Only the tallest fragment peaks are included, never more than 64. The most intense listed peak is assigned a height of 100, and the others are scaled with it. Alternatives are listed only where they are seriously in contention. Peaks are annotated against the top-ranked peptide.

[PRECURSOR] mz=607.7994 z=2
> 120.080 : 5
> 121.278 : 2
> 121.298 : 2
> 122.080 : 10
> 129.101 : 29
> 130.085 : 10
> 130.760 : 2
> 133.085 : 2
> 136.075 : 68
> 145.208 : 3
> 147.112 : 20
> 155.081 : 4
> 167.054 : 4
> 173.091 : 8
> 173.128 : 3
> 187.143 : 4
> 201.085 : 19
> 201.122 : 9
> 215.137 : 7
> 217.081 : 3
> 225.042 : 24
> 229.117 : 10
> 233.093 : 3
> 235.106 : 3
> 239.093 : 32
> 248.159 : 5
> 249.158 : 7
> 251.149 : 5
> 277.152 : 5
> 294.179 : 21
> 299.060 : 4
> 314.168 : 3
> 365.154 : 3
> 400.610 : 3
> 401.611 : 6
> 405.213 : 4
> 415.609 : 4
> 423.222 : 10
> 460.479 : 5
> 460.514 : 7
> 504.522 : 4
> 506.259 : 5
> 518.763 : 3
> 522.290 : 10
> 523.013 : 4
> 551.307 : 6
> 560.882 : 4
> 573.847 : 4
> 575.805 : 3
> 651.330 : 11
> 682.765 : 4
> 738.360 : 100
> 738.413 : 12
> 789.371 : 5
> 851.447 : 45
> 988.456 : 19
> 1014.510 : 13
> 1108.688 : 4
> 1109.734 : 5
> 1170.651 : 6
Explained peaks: 147.11 [y1 +K] | 294.18 [y2 +F] | 423.22 [y3 +E] | 522.29 [y4 +V] | 651.33 [y5 +E] | 738.36 [y6 +S] | 851.45 [y7 +L] | 1014.51 [y8 +Y] | 201.09 [b2 +EA] | 129.10 [y1-H2O] | 130.09 [y1-NH3] | 277.15 [y2-NH3] | 405.21 [y3-H2O] | 173.09 [a2] | 173.13 [internal LS-CO] | 201.12 [internal LS] | 217.08 [internal SE] | 229.12 [internal EV] | 235.11 [internal AY] | 120.08 [immonium F] | 136.08 [immonium Y]
Match: EAYLSEVEFK
Estimated confidence: 0.99
Modified residues: none
Formula: C56H83N11O19
Mass error: -2.0 ppm
Intensity explained: 63%
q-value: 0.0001
Observed mass: 1213.584 Da
Residues the ladder does not order: E1-A2

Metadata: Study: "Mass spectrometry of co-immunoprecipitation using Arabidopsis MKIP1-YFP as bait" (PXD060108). The sample was taken from Arabidopsis thaliana. Experimental condition: strain: Col-0; extract: anti-YFP co-immunoprecipitate. Peptides were produced with trypsin as the protease. Data acquired on Q Exactive. These are deconvoluted peaks, so an ion of higher charge, the precursor included, can appear at its 1+ m/z.